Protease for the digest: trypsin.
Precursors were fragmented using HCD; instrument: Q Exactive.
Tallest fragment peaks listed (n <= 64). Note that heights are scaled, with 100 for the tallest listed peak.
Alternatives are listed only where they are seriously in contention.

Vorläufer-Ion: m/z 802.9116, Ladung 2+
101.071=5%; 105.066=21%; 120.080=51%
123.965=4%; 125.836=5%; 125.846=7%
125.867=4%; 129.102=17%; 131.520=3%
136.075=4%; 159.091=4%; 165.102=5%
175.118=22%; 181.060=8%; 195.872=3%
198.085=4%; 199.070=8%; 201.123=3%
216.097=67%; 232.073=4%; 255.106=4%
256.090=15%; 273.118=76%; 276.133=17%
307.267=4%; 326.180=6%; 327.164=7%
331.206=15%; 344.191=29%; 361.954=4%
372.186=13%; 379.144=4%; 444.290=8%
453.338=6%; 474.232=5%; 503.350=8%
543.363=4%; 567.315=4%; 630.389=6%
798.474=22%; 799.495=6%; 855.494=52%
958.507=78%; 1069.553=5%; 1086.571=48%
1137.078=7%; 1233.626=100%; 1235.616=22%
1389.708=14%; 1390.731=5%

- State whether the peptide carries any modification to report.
  The answer is no.

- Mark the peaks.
  m/z 175.118: y1 +R
m/z 331.206: y3 +GV
m/z 444.290: y4 +I
m/z 543.363: y5 +V
m/z 630.389: y6 +S
m/z 798.474: y8 +PA
m/z 855.494: y9 +G
m/z 958.507: y10 +C
m/z 1086.571: y11 +Q
m/z 1233.626: y12 +F
m/z 1389.708: y14 +GV
m/z 216.097: b2 +SQ
m/z 273.118: b3 +G
m/z 372.186: b4 +V
m/z 1069.553: y11-17
m/z 198.085: b2-18
m/z 199.070: b2-17
m/z 255.106: b3-18
m/z 256.090: b3-17
m/z 344.191: a4
m/z 232.073: internal-QC
m/z 276.133: internal-FQ
m/z 101.071: immonium Q
m/z 120.080: immonium F

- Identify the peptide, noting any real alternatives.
  SQGVFQCGPASVIGVR (0.99)